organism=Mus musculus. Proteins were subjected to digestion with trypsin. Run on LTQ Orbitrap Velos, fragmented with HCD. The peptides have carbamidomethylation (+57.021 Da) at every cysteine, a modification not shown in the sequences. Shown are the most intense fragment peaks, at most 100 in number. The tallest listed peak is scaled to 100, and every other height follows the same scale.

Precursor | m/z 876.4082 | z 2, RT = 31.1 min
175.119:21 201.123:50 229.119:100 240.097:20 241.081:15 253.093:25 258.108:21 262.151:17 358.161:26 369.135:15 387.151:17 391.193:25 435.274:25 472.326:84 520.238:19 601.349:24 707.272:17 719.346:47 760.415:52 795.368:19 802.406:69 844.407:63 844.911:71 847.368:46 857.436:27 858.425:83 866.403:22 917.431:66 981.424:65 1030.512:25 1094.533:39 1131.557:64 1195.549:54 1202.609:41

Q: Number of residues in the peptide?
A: It has 15 residues.

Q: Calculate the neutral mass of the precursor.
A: Take the m/z, subtract 1.00728, multiply what remains by 2, and you get 1750.802 Da.

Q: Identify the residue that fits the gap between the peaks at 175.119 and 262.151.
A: The difference is 87.032, which corresponds to serine (S), residue mass 87.032.

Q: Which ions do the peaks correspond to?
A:
ion	m/z
y1 +R	175.119
y2 +S	262.151
y3 +E	391.193
y4 +E	520.238
y6 +M[Oxidation]K	795.368
y7 +A	866.403
y8 +D	981.424
y10 +TL	1195.549
b2 +VE	229.119
b3 +E	358.161
y7-CH4SO	802.406
y8-CH4SO	917.431
y9-CH4SO	1030.512
y10-CH4SO	1131.557
y11-CH4SO	1202.609
a2	201.123
precursor-CH4SO++	844.407
int EEQ	387.151
precursor-CH4SO++ M+1	844.911

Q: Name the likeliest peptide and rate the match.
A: VEEQATLDAM[Oxidation]KEESR (prob. 99%)